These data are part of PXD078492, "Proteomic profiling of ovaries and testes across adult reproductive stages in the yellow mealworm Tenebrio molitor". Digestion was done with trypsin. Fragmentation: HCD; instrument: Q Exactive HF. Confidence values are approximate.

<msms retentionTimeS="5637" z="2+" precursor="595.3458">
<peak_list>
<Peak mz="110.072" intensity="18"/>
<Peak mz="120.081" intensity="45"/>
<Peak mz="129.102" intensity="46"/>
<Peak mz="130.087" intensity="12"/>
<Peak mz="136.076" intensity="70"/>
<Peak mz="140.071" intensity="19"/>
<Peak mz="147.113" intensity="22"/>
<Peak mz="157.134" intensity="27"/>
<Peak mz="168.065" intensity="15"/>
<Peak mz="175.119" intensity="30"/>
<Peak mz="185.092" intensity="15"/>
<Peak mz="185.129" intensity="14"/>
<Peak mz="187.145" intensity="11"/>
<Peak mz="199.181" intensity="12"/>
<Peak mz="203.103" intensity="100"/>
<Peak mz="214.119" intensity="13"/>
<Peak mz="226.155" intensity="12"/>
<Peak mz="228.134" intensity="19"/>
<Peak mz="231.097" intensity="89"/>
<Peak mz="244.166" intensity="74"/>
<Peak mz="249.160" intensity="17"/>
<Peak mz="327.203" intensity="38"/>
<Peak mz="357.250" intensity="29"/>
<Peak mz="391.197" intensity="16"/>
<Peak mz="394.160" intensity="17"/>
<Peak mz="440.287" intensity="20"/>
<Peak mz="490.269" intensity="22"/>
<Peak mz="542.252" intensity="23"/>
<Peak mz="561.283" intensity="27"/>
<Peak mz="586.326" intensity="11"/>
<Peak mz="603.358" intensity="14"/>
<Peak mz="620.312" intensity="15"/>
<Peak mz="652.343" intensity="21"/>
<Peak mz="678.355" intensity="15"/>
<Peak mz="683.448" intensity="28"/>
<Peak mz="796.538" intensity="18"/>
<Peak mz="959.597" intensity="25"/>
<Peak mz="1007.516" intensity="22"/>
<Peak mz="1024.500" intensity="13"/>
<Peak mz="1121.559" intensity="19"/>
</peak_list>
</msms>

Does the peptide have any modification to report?
None to report.

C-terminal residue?
Lysine, symbol K.

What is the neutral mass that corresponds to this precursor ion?
1188.677 Da, i.e. (m/z − 1.00728) × 2.

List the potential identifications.
TEYLNVILPK 99%

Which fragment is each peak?
y1-H2O 129.102; y1-NH3 130.087; imm Y 136.076; y1 147.113; a2 203.103; internal NV 214.119; y2-H2O 226.155; internal LN 228.134; b2 231.097; y2 244.166; internal LNV 327.203; y3 357.250; internal YLN 391.197; b3 394.160; internal LNVI 440.287; internal YLNV 490.269; y6 683.448; y7 796.538; y8 959.597